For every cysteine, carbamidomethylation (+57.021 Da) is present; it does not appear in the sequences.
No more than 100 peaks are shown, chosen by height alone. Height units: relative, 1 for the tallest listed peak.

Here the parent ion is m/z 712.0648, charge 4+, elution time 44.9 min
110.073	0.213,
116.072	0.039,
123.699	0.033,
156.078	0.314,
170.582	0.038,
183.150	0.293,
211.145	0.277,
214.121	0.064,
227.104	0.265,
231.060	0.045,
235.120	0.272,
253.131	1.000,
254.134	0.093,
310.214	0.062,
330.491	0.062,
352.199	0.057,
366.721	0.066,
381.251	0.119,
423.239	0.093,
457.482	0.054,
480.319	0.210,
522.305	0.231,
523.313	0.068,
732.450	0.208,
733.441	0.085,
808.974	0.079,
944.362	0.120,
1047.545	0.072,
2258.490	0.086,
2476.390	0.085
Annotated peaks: 156.08: y1+ +H | 253.13: y2+ +P | 352.20: y3+ +V | 423.24: y4+ +A | 522.31: y5+ +V | 732.45: y7+ +PL | 366.72: y7++ | 214.12: b2+ +VN | 944.36: b16++ | 235.12: y2-H2O+ | 183.15: internal PL-CO | 211.15: internal PL | 227.10: internal PE | 310.21: internal PLV | 381.25: internal PLVA | 480.32: internal PLVAV | 110.07: immonium H | 254.13: y2+ isotope | 523.31: y5+ isotope
Candidates:
* VNNPDHSTYHDFDDDDPEPLVAVPH [probable, 90%]
Chemical formula: C124H173N33O45
Calculated mass: 2844.2263 Da
Mass error: +1.3 ppm
Bond coverage: 8 of 24
Taxon: Homo sapiens
Neutral mass: 2844.230 Da

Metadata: Taxonomy: Homo sapiens. Precursors were fragmented using HCD.